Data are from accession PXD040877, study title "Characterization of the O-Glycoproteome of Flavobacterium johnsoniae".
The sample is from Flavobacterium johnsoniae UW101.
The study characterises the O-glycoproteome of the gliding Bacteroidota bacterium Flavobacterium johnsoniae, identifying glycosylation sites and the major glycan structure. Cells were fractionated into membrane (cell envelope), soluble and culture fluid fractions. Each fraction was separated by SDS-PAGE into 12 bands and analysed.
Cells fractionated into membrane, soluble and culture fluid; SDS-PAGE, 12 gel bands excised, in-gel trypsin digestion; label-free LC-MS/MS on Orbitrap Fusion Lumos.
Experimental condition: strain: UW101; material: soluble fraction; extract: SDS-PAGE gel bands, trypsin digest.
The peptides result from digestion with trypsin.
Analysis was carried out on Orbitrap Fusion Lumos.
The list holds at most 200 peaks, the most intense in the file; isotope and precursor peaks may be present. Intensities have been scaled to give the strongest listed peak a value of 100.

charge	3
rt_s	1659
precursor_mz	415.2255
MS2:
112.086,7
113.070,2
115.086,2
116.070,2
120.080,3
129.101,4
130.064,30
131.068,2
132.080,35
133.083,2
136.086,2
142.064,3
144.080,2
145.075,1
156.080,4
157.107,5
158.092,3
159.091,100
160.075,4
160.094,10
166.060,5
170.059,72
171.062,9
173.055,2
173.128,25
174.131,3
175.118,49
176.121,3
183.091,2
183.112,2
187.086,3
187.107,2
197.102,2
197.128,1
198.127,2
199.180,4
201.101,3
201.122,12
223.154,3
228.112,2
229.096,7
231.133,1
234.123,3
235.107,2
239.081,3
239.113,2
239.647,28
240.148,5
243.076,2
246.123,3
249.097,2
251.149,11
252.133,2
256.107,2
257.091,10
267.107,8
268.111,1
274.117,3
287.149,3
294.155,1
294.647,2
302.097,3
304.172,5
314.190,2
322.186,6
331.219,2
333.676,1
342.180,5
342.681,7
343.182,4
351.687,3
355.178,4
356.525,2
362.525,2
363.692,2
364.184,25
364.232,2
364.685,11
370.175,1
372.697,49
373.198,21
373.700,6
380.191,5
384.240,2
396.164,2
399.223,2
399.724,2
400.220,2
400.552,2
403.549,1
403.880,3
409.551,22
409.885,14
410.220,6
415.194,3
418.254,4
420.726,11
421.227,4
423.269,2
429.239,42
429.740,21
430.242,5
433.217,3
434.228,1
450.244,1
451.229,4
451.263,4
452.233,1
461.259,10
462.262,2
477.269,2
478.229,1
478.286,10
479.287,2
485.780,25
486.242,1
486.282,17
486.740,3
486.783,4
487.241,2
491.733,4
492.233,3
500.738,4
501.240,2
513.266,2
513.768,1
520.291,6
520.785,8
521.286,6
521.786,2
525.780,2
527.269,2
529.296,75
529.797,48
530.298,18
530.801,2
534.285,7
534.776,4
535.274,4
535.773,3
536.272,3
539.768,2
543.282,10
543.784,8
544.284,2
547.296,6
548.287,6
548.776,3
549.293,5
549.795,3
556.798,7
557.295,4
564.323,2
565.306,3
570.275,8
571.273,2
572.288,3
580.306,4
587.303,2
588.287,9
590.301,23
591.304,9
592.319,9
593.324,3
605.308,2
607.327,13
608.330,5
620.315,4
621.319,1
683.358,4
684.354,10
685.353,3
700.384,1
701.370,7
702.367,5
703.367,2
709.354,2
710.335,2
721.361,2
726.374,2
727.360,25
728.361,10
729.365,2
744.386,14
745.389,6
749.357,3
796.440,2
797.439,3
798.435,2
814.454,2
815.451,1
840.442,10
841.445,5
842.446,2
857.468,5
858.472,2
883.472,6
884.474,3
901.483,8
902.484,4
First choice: WSIIHEFRR (confident, 99%)
Elemental formula: C58H86N18O13 | Theoretical neutral mass: 1242.6622 Da | Mass error: -6.0 ppm | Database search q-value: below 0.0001 | Protein's organism: Flavobacterium johnsoniae | Residues the ladder does not order: none
Peak labels:
112.09,immonium R-NH3
120.08,immonium F
157.11,y(1)-H2O
158.09,y(1)-NH3
159.09,immonium W
160.09,immonium W isotope
173.13,internal-SI-CO
174.13,internal-SI-CO isotope
175.12,y(1)
176.12,y(1) isotope
183.11,internal-SI-H2O
201.12,internal-SI
223.15,internal-IH-CO
231.13,y(3)-NH3++
239.11,internal-HE-CO
239.65,y(3)++
240.15,y(3)++ isotope
246.12,a(2)
249.10,internal-HE-H2O
251.15,internal-IH
256.11,b(2)-H2O
267.11,internal-HE
268.11,internal-HE isotope
274.12,b(2)
314.19,y(2)-NH3
331.22,y(2)
363.69,y(5)-H2O++
364.18,y(5)-NH3++
364.23,internal-IIH
364.69,y(5)-NH3++ isotope
372.70,y(5)++
373.20,y(5)++ isotope
373.70,y(5)++ 2nd isotope
380.19,internal-IHE
409.55,precursor-NH3+++
409.89,precursor-NH3+++ isotope
410.22,precursor-NH3+++ 2nd isotope
420.73,y(6)-NH3++
421.23,y(6)-NH3++ isotope
429.24,y(6)++
429.74,y(6)++ isotope
430.24,y(6)++ 2nd isotope
433.22,internal-EFR
451.26,internal-SIIH
461.26,y(3)-NH3
462.26,y(3)-NH3 isotope
477.27,y(7)-NH3++
478.29,y(3)
479.29,y(3) isotope
485.78,y(7)++
486.28,y(7)++ isotope
486.78,y(7)++ 2nd isotope
520.29,y(8)-H2O++
520.79,y(8)-NH3++
521.29,y(8)-NH3++ isotope
521.79,y(8)-NH3++ 2nd isotope
529.30,y(8)++
529.80,y(8)++ isotope
530.30,y(8)++ 2nd isotope
530.80,y(8)++ 3rd isotope
570.28,internal-HEFR
571.27,internal-HEFR isotope
590.30,y(4)-NH3
591.30,y(4)-NH3 isotope
607.33,y(4)
608.33,y(4) isotope
726.37,y(5)-H2O
727.36,y(5)-NH3
728.36,y(5)-NH3 isotope
729.37,y(5)-NH3 2nd isotope
744.39,y(5)
745.39,y(5) isotope
840.44,y(6)-NH3
841.45,y(6)-NH3 isotope
842.45,y(6)-NH3 2nd isotope
857.47,y(6)
858.47,y(6) isotope